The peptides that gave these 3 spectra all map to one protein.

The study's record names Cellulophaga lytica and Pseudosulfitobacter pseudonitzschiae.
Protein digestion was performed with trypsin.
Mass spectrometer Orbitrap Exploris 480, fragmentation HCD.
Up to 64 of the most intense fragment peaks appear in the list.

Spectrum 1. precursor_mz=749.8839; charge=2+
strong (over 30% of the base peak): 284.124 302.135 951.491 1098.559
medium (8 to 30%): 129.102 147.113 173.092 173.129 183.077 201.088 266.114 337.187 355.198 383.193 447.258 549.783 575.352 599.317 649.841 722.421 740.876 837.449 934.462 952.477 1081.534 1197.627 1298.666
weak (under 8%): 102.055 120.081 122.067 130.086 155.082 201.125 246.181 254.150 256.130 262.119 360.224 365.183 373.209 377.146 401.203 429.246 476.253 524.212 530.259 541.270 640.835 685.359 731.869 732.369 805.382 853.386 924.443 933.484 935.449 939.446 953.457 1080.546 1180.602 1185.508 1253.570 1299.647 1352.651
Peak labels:
- y1+ +K, 147.11
- y2+ +V, 246.18
- y3+ +N, 360.22
- y4+ +S, 447.26
- y5+ +K, 575.35
- y6+ +F, 722.42
- y7+ +D, 837.45
- y8+ +N, 951.49
- y8++, 476.25
- y9+ +F, 1098.56
- y9++, 549.78
- y10+ +V, 1197.63
- y10++, 599.32
- y11+ +T, 1298.67
- y11++, 649.84
- y12++ +A, 685.36
- b2+ +EA, 201.09
- b3+ +T, 302.14
- b4+ +V, 401.20
- b11+, 1253.57
- b12+ +V, 1352.65
- y1-H2O+, 129.10
- y1-NH3+, 130.09
- y4-H2O+, 429.25
- y8-H2O+, 933.48
- y8-NH3+, 934.46
- y9-H2O+, 1080.55
- y9-NH3+, 1081.53
- y9-NH3++, 541.27
- y10-NH3+, 1180.60
- y11-H2O++, 640.84
- b2-H2O+, 183.08
- b3-H2O+, 284.12
- b4-H2O+, 383.19
- b5-H2O+, 530.26
- a1+, 102.06
- a2+, 173.09
- a4+, 373.21
- prec-H2O++, 740.88
- TV-CO internal, 173.13
- TV internal, 201.13
- FN internal, 262.12
- FND internal, 377.15
- FNDF internal, 524.21
- imm. F, 120.08
Possible identities:
1. EATVFNDFKSNVK: firm

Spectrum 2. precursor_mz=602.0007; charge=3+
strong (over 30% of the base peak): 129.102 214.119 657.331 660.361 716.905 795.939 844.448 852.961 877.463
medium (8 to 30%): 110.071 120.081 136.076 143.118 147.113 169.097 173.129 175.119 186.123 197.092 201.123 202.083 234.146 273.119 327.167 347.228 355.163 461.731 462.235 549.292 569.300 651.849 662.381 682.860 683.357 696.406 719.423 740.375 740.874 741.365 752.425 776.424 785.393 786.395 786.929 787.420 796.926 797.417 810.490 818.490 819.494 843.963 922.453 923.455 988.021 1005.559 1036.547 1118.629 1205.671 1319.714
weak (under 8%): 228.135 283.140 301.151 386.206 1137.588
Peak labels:
- y1+ +K, 147.11
- y2+ +S, 234.15
- y3+ +L, 347.23
- y5+ +SD, 549.29
- y6+ +L, 662.38
- y7+ +N, 776.42
- y8+ +T, 877.46
- y9+ +K, 1005.56
- y10+ +L, 1118.63
- y11+ +S, 1205.67
- y12+ +N, 1319.71
- y12++, 660.36
- y13++ +I, 716.91
- y14++ +A, 752.43
- y15++ +S, 795.94
- y16++ +N, 852.96
- b2+ +VN, 214.12
- b3+ +S, 301.15
- y1-H2O+, 129.10
- y12-NH3++, 651.85
- y15-H2O++, 786.93
- y15-NH3++, 787.42
- y16-H2O++, 843.96
- y16-NH3++, 844.45
- b2-NH3+, 197.09
- b3-H2O+, 283.14
- b4-NH3+, 355.16
- a2+, 186.12
- NS internal, 202.08
- IN internal, 228.14
- NSA internal, 273.12
- NSAI internal, 386.21
Possible identities:
1. VNSAINSLKTNLSDLSK: firm
Apparently also in the isolation window: LSVKPNGILDNLTLHQPNEAAR/4 at m/z 600.83, with y1+ 175.12, b2+ 201.12, y6+ 657.33, b7+ 696.41, y7+ 785.39, y8+ 922.45

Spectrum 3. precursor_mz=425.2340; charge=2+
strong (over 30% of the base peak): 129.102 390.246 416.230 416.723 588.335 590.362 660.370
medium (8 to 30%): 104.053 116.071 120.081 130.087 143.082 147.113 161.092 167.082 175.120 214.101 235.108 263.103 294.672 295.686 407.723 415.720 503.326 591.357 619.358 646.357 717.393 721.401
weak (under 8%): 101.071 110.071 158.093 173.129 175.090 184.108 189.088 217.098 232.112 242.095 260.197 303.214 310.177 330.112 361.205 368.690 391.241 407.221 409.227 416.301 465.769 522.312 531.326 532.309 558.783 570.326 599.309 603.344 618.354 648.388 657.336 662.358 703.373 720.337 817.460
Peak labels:
- y1+ +R, 175.12
- y2+ +K, 303.21
- y3+ +S, 390.25
- y4+ +I, 503.33
- y5+ +S, 590.36
- y5++, 295.69
- y6+ +M, 721.40
- y6++, 361.21
- y1-NH3+, 158.09
- b2-H2O+, 242.10
- b3-NH3+, 330.11
- b6-H2O+, 657.34
- a1+, 101.07
- a2+, 232.11
- prec-H2O++, 416.23
- prec-NH3++, 416.72
- imm. M, 104.05
Possible identities:
1. QMSISKR: firm
Apparently also in the isolation window: MADDLKR/2 at m/z 424.72, with y3+ 416.30, y4+ 531.33, y5+ 646.36, y6+ 717.39

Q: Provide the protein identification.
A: Chemotaxis methyl-accepting receptor HlyB-like 4HB MCP domain-containing protein (Celly_0932, F0RDL5, Cellulophaga lytica).

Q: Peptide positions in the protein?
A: EATVFNDFKSNVK (101-113), VNSAINSLKTNLSDLSK (133-149), QMSISKR (158-164).

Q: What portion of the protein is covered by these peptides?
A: Coverage by residue: 37 of 199 (19%).